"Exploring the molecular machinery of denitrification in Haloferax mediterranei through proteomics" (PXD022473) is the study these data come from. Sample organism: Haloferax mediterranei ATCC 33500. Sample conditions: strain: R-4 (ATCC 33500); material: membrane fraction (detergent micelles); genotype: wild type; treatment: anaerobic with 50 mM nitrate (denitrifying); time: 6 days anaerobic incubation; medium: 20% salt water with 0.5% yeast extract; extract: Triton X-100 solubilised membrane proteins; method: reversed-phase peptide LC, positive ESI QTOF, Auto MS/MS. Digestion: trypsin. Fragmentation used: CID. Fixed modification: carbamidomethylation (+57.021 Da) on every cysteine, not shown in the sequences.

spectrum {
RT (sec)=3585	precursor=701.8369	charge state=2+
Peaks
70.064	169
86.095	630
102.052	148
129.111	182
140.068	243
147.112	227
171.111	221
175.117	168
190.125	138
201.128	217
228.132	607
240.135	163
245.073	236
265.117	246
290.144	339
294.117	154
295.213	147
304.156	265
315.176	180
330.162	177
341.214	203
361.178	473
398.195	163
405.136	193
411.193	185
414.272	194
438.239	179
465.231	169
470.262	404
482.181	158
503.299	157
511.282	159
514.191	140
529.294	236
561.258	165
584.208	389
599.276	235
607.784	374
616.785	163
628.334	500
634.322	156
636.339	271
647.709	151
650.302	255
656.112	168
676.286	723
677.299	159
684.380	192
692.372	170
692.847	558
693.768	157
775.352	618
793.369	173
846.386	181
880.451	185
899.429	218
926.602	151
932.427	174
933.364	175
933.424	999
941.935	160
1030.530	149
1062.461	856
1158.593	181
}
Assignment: GLGLESAVDEAADR
Probability: 0.90
Other candidates: none in contention
Molecular formula: C57H95N17O24 | Error: -10.2 ppm | Cleavages seen: 11 of 13 | Protein's organism: Haloferax mediterranei
Annotated peaks: 175.117 (y1 +R), 290.144 (y2 +D), 361.178 (y3 +A), 561.258 (y5 +EA), 676.286 (y6 +D), 775.352 (y7 +V), 846.386 (y8 +A), 933.424 (y9 +S), 1062.461 (y10 +E), 616.785 (y12²⁺ +GL), 171.111 (b2 +GL), 228.132 (b3 +G), 341.214 (b4 +L), 470.262 (b5 +E), 607.784 (y12-H2O²⁺), 245.073 (internal-DE), 330.162 (internal-LES), 86.095 (immonium L/I), 129.111 (immonium R)